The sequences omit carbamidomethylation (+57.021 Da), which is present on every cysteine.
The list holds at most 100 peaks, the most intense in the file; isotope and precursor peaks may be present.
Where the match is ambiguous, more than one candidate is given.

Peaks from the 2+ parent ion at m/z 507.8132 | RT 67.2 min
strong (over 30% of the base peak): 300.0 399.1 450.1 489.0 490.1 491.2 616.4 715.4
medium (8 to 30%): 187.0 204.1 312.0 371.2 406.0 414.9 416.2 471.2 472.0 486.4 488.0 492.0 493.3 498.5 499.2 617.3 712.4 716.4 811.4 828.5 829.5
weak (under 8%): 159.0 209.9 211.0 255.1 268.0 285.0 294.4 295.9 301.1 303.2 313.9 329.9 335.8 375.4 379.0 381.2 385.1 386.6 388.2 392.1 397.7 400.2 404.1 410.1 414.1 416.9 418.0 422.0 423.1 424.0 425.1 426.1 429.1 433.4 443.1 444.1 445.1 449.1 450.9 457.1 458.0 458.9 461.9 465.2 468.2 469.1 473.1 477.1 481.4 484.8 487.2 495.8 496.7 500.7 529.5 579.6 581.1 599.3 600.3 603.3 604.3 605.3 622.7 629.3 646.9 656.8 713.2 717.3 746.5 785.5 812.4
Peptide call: DALVSLIVGK
Match confidence: 50%
Also possible: DAIVSLIVGK, 50%
Observed mass: 1013.612 Da
Explained peaks (best match): 159.0 [a2], 187.0 [b2], 204.1 [y2], 300.0 [b3], 303.2 [y3], 371.2 [a4], 381.2 [b4-18], 399.1 [b4], 400.2 [b4 M+1], 414.9 [y8^2], 416.2 [y4], 450.1 [y9^2], 468.2 [b5-18], 616.4 [y6], 617.3 [y6 M+1], 712.4 [b7], 715.4 [y7], 716.4 [y7 M+1], 811.4 [b8], 812.4 [b8 M+1], 828.5 [y8], 829.5 [y8 M+1]

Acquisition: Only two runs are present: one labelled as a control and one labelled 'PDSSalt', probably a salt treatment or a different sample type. Cleaved with trypsin. Note that fragmentation was by CID. Fragment tolerance: 0.5 m/z.